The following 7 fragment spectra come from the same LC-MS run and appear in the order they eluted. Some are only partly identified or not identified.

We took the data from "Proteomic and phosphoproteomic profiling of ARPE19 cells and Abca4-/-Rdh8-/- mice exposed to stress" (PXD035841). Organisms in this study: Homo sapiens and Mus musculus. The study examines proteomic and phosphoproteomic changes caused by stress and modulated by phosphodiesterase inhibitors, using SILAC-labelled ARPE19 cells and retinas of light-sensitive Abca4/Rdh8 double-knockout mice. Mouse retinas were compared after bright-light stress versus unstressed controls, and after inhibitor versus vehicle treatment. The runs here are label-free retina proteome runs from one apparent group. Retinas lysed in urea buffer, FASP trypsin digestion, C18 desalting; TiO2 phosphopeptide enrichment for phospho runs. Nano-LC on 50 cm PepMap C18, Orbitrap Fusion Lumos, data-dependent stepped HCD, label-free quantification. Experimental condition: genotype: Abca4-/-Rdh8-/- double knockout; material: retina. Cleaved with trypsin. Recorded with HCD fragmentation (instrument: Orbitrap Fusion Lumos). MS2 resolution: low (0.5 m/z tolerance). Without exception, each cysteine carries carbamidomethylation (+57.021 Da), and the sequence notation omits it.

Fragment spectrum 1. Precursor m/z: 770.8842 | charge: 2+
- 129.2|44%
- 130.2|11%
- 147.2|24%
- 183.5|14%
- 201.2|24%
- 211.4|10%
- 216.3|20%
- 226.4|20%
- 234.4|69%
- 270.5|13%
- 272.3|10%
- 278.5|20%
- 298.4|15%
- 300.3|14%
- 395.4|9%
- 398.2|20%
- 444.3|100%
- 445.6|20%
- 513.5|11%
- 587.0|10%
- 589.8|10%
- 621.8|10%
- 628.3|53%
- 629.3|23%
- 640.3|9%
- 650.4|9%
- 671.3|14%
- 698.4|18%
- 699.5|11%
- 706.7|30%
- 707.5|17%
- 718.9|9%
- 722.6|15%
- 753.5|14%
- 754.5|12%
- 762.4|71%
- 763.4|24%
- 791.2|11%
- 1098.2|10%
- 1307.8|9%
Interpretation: unknown

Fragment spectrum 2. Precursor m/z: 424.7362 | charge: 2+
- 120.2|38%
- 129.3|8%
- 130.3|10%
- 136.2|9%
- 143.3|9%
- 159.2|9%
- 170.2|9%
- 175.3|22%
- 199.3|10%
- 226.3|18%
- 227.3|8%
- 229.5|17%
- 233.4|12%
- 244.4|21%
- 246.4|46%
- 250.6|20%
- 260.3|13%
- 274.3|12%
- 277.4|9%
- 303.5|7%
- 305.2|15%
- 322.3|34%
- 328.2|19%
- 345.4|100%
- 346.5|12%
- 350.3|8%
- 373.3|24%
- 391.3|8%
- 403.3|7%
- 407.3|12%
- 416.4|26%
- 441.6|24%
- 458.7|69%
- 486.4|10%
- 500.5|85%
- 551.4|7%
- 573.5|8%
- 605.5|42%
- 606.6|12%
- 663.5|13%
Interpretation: ENFLVAR (confidence 85%)
Peak labels:
- 120.2|38% "imm F"
- 129.3|8% "?"
- 130.3|10% "?"
- 136.2|9% "?"
- 143.3|9% "?"
- 159.2|9% "?"
- 170.2|9% "?"
- 175.3|22% "y1"
- 199.3|10% "?"
- 226.3|18% "b2-H2O"
- 227.3|8% "?"
- 229.5|17% "?"
- 233.4|12% "?"
- 244.4|21% "b2"
- 246.4|46% "y2"
- 250.6|20% "?"
- 260.3|13% "?"
- 274.3|12% "?"
- 277.4|9% "?"
- 303.5|7% "y5 2+"
- 305.2|15% "?"
- 322.3|34% "?"
- 328.2|19% "?"
- 345.4|100% "y3"
- 346.5|12% "?"
- 350.3|8% "?"
- 373.3|24% "b3-H2O"
- 391.3|8% "b3"
- 403.3|7% "?"
- 407.3|12% "?"
- 416.4|26% "?"
- 441.6|24% "?"
- 458.7|69% "y4"
- 486.4|10% "b4-H2O"
- 500.5|85% "?"
- 551.4|7% "?"
- 573.5|8% "?"
- 605.5|42% "y5"
- 606.6|12% "y5 13C"
- 663.5|13% "?"

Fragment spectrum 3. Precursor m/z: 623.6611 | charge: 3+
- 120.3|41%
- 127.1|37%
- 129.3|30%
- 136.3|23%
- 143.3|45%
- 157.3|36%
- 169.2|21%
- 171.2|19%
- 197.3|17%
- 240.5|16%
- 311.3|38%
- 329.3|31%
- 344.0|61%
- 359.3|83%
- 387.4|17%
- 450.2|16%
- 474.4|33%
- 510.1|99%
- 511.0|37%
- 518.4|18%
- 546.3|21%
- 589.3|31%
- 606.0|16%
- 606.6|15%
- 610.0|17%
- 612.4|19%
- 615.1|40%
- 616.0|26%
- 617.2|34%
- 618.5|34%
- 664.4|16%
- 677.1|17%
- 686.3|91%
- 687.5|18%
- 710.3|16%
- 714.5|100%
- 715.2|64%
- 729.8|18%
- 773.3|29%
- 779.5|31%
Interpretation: GLSAIPVSTFYSQPHHK (confidence 35%)
Peak labels:
- 120.3|41% "imm F"
- 127.1|37% "?"
- 129.3|30% "?"
- 136.3|23% "imm Y"
- 143.3|45% "?"
- 157.3|36% "?"
- 169.2|21% "?"
- 171.2|19% "b2"
- 197.3|17% "?"
- 240.5|16% "?"
- 311.3|38% "?"
- 329.3|31% "b4"
- 344.0|61% "?"
- 359.3|83% "?"
- 387.4|17% "?"
- 450.2|16% "?"
- 474.4|33% "?"
- 510.1|99% "?"
- 511.0|37% "?"
- 518.4|18% "y4"
- 546.3|21% "?"
- 589.3|31% "?"
- 606.0|16% "?"
- 606.6|15% "?"
- 610.0|17% "?"
- 612.4|19% "b12 2+"
- 615.1|40% "?"
- 616.0|26% "?"
- 617.2|34% "?"
- 618.5|34% "?"
- 664.4|16% "?"
- 677.1|17% "?"
- 686.3|91% "?"
- 687.5|18% "?"
- 710.3|16% "?"
- 714.5|100% "y12 2+"
- 715.2|64% "?"
- 729.8|18% "?"
- 773.3|29% "?"
- 779.5|31% "?"

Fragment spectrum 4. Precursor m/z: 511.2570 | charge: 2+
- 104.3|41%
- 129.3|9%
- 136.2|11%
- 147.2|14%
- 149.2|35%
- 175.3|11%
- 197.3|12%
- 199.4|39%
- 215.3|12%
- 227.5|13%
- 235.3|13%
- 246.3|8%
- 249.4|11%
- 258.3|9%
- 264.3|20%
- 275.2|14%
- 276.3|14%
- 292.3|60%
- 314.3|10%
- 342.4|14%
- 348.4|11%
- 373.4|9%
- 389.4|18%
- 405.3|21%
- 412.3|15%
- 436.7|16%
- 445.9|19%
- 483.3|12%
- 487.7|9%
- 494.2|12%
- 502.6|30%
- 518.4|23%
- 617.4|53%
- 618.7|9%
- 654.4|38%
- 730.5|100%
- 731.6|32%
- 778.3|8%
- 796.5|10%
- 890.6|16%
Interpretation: MCLVEIEK (confidence 99%)
Peak labels:
- 104.3|41% "?"
- 129.3|9% "y1-H2O"
- 136.2|11% "?"
- 147.2|14% "y1"
- 149.2|35% "?"
- 175.3|11% "?"
- 197.3|12% "?"
- 199.4|39% "?"
- 215.3|12% "?"
- 227.5|13% "?"
- 235.3|13% "?"
- 246.3|8% "?"
- 249.4|11% "?"
- 258.3|9% "y2-H2O"
- 264.3|20% "a2"
- 275.2|14% "?"
- 276.3|14% "?"
- 292.3|60% "b2"
- 314.3|10% "?"
- 342.4|14% "?"
- 348.4|11% "?"
- 373.4|9% "?"
- 389.4|18% "y3"
- 405.3|21% "b3"
- 412.3|15% "?"
- 436.7|16% "?"
- 445.9|19% "y7 2+"
- 483.3|12% "?"
- 487.7|9% "?"
- 494.2|12% "?"
- 502.6|30% "parent-H2O 2+"
- 518.4|23% "y4"
- 617.4|53% "y5"
- 618.7|9% "?"
- 654.4|38% "?"
- 730.5|100% "y6"
- 731.6|32% "y6 13C"
- 778.3|8% "?"
- 796.5|10% "?"
- 890.6|16% "y7"

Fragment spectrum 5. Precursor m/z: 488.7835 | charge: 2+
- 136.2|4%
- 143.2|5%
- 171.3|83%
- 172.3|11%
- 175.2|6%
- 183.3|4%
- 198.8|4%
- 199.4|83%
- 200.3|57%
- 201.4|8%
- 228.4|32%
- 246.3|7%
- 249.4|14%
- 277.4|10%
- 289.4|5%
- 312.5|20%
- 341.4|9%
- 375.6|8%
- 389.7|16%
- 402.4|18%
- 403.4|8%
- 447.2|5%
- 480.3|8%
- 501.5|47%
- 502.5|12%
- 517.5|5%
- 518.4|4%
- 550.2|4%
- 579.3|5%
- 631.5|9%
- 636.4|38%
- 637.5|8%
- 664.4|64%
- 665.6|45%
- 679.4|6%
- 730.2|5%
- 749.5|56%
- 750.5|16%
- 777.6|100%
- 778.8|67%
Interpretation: no peptide assigned

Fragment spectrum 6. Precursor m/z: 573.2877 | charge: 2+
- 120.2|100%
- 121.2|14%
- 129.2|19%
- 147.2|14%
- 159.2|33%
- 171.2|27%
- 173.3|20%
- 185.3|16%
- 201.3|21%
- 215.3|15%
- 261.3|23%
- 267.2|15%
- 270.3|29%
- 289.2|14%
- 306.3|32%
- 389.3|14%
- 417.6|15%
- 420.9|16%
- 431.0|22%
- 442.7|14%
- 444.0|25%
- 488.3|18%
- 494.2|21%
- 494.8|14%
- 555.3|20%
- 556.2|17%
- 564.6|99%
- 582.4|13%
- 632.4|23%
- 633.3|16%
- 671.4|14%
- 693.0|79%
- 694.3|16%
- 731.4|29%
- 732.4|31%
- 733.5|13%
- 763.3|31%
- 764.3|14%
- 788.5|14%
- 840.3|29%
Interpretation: TGFFEFQAAK (confidence 90%)
Peak labels:
- 120.2|100% "imm F"
- 121.2|14% "?"
- 129.2|19% "y1-H2O"
- 147.2|14% "y1"
- 159.2|33% "b2"
- 171.2|27% "?"
- 173.3|20% "?"
- 185.3|16% "?"
- 201.3|21% "?"
- 215.3|15% "?"
- 261.3|23% "?"
- 267.2|15% "?"
- 270.3|29% "?"
- 289.2|14% "y3"
- 306.3|32% "b3"
- 389.3|14% "?"
- 417.6|15% "?"
- 420.9|16% "y7 2+"
- 431.0|22% "?"
- 442.7|14% "?"
- 444.0|25% "?"
- 488.3|18% "?"
- 494.2|21% "?"
- 494.8|14% "?"
- 555.3|20% "?"
- 556.2|17% "?"
- 564.6|99% "parent-H2O 2+"
- 582.4|13% "b5"
- 632.4|23% "?"
- 633.3|16% "?"
- 671.4|14% "?"
- 693.0|79% "?"
- 694.3|16% "?"
- 731.4|29% "?"
- 732.4|31% "?"
- 733.5|13% "?"
- 763.3|31% "?"
- 764.3|14% "?"
- 788.5|14% "?"
- 840.3|29% "y7 or b7-NH3"

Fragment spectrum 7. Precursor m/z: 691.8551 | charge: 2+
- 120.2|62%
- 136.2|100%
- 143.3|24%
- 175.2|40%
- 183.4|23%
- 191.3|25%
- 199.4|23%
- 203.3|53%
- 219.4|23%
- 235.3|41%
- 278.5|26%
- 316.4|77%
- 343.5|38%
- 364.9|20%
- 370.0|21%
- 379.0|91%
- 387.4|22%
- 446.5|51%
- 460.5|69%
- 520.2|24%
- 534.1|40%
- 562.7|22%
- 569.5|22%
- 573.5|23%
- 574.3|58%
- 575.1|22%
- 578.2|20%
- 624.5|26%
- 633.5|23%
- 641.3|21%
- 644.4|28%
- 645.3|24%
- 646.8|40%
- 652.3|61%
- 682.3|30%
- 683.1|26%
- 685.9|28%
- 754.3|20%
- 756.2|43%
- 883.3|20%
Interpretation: MALLASNSCFIR (confidence 45%)
Peak labels:
- 120.2|62% "imm F"
- 136.2|100% "?"
- 143.3|24% "?"
- 175.2|40% "y1 or a2"
- 183.4|23% "?"
- 191.3|25% "?"
- 199.4|23% "?"
- 203.3|53% "b2"
- 219.4|23% "?"
- 235.3|41% "?"
- 278.5|26% "?"
- 316.4|77% "b3"
- 343.5|38% "?"
- 364.9|20% "?"
- 370.0|21% "?"
- 379.0|91% "?"
- 387.4|22% "?"
- 446.5|51% "?"
- 460.5|69% "?"
- 520.2|24% "?"
- 534.1|40% "?"
- 562.7|22% "?"
- 569.5|22% "b6-H2O"
- 573.5|23% "?"
- 574.3|58% "?"
- 575.1|22% "?"
- 578.2|20% "?"
- 624.5|26% "?"
- 633.5|23% "?"
- 641.3|21% "?"
- 644.4|28% "?"
- 645.3|24% "?"
- 646.8|40% "?"
- 652.3|61% "?"
- 682.3|30% "y5"
- 683.1|26% "?"
- 685.9|28% "?"
- 754.3|20% "?"
- 756.2|43% "?"
- 883.3|20% "y7"